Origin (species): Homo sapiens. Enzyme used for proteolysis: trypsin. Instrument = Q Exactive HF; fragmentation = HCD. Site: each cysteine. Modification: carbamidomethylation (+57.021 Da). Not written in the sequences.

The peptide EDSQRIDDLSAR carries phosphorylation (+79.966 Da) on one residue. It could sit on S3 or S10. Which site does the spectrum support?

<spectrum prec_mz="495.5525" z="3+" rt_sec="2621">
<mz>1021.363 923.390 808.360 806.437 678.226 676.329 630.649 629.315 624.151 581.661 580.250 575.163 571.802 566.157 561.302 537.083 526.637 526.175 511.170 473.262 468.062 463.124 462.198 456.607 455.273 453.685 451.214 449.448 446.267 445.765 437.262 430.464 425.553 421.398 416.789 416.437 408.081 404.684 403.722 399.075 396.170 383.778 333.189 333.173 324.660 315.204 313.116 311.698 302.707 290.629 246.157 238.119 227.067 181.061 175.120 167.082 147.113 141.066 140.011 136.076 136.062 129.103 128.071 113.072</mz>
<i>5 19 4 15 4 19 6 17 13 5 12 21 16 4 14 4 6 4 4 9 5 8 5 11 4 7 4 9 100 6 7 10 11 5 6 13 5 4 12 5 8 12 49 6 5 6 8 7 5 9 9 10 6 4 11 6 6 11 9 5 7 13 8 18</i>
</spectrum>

ion(s): y3 at 333.189, y5 at 561.302 and y6 at 676.329 | fits: S3 | does not fit: S10. The modification sits at S3, so the peptide is EDS[+79.9663]QRIDDLSAR.

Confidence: 99%
Peak labels:
| m/z | ion |
|---|---|
| 175.120 | y1 |
| 227.067 | b2-H2O |
| 246.157 | y2 |
| 333.189 | y3 |
| 473.262 | y8++ |
| 561.302 | y5 |
| 571.802 | y10-H3PO4++ |
| 629.315 | y11-H3PO4++ |
| 676.329 | y6 |
| 678.226 | b5-H2O |
| 1021.363 | b8-H2O |